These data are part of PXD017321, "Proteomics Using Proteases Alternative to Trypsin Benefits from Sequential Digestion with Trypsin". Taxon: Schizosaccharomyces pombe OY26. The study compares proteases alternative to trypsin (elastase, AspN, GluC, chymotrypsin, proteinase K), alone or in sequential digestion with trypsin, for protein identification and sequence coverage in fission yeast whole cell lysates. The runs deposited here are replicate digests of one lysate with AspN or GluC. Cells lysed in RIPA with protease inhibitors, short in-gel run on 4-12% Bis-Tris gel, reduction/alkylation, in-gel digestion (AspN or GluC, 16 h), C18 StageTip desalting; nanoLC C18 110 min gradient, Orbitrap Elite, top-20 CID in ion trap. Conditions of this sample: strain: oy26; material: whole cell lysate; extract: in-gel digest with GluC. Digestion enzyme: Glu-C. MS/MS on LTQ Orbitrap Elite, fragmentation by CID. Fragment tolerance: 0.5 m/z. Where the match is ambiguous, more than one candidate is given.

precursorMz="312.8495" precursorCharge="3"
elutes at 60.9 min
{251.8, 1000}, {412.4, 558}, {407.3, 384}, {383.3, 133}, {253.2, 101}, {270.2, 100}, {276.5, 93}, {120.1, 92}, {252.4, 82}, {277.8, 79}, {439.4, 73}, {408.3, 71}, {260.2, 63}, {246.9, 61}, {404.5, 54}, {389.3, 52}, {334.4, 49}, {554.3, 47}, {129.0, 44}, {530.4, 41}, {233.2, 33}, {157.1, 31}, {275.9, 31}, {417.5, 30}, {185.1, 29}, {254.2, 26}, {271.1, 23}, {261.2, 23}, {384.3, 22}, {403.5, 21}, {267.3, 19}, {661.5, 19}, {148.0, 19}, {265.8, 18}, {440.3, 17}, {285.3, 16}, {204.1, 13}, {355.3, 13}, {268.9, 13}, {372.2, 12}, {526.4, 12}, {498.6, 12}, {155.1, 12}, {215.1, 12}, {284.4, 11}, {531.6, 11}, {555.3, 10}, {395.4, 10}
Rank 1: IRLFMKE
ID confidence: high, 99%
Elemental formula: C43H73N11O10S
Error: +0.4 ppm
Intensity explained: 50%
Bond coverage: 5 of 6
From protein: Heat shock protein 90 homolog (swo1, P41887)
Residues: 174-180
Precursor neutral mass: 935.527 Da
Stretches of unproven order: K6-E7
Annotation: F immonium 120.1, b2-H2O 252.4, b2-NH3 253.2, b2 270.2, y4 2+ 277.8, y5 2+ 334.4, b3 383.3, b3 13C 384.3, y3-H2O 389.3, y3 407.3, y3 13C 408.3, y6 2+ 412.4, b4 530.4, b4 13C 531.6, y4 554.3, y4 13C 555.3, b5 661.5